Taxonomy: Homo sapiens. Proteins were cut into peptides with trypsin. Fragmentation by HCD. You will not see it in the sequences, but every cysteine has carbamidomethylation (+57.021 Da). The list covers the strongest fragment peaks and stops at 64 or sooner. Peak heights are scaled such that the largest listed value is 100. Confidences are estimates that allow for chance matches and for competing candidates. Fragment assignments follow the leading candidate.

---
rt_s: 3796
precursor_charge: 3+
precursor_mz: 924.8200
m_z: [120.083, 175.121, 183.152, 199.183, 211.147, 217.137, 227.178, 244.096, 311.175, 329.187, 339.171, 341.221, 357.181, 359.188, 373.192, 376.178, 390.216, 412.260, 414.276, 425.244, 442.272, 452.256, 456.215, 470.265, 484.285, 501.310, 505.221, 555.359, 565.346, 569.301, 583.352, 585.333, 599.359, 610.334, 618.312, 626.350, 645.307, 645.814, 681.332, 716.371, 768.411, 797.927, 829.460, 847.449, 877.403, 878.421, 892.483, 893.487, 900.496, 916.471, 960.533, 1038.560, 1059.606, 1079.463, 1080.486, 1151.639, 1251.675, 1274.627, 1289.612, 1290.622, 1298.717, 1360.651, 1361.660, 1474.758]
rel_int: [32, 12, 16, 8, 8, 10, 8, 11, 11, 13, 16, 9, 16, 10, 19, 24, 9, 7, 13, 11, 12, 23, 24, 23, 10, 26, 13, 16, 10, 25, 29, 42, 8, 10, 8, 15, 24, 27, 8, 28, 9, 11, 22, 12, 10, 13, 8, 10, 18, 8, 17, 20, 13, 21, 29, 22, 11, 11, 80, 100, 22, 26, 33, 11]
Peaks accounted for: {"1290.62": "y10", "1361.66": "y11", "120.08": "imm(F)", "1080.49": "y8", "583.35": "b6", "645.81": "y10(2+)", "569.30": "internal PASAEL", "456.22": "internal PASAE", "452.26": "b5-18", "470.27": "b5", "1151.64": "b12", "1298.72": "b13", "1038.56": "b11", "555.36": "a6", "357.18": "b4", "339.17": "b4-18", "329.19": "a4", "878.42": "y6", "175.12": "y1", "442.27": "a5", "1474.76": "y12", "244.10": "b3", "565.35": "b6-18", "341.22": "internal GGLL", "681.33": "y11(2+)"}
Plausible peptides:
  EGGLLLPASAELFIAPISDQM(+15.99)LEWR (confidence 99%)
Modifications: oxidation on M21 | Molecular formula: C126H198N30O38S | Mass error: +6.4 ppm | Explained intensity: 47% | Cleavages seen: 12 of 24 | Taxon: Homo sapiens | Measured neutral mass: 2771.438 Da | Residues whose order the peaks leave open: E1-G3, P7-E11, P16-I17, S18-D19, Q20-W24